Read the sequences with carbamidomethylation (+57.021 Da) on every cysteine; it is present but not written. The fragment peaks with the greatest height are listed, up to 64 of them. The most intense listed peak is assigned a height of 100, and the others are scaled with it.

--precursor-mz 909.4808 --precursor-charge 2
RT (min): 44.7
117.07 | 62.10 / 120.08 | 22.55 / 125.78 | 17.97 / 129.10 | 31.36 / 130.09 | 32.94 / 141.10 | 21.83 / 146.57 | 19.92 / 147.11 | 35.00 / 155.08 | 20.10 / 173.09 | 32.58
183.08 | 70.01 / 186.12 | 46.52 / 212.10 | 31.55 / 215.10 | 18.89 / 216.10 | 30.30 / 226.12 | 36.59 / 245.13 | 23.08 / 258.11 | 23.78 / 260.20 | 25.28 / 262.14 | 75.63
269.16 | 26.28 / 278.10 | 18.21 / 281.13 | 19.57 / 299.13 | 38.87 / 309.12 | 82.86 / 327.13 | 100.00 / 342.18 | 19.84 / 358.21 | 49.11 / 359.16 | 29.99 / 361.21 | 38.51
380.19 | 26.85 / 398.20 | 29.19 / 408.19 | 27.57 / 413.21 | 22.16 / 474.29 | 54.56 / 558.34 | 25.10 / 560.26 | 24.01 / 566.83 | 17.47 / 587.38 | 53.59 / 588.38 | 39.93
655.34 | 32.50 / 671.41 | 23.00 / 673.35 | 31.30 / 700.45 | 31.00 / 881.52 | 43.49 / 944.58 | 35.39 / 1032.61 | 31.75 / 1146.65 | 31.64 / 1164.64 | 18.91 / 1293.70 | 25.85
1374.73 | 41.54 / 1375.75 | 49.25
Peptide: EAGSVDLDSPFILLVDK (0.99)
Chemical formula: C82H132N18O28
Calculated mass: 1816.9458 Da
Precursor mass error: +0.7 ppm
Intensity explained: 41%
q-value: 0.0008
Residues the ladder does not order: E1-G3, S4-L7, D8-S9, P10-I12
Marked peaks: 327.13 b4-H2O | 262.14 y2 | 183.08 b2-H2O | 474.29 y4 | 587.38 y5 | 358.21 int. PFI | 361.21 y3 | 944.58 y8 | 147.11 y1 | 130.09 y1-NH3 | 173.09 a2 | 1146.65 y10 | 129.10 y1-H2O | 216.10 int. AGS | 359.16 int. GSVD | 258.11 b3 | 120.08 imm(F)

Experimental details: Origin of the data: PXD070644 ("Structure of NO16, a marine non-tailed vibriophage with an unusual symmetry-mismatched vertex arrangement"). The study covers Vibrio anguillarum and Elsinorevirus NO16. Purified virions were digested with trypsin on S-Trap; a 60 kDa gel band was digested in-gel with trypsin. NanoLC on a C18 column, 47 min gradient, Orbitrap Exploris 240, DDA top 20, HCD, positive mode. Experimental condition: material: SDS-PAGE gel band (60 kDa) of purified phage preparation; extract: in-gel trypsin digestion. Proteolysis: trypsin. Spectra were recorded on Orbitrap Exploris 240 using HCD fragmentation.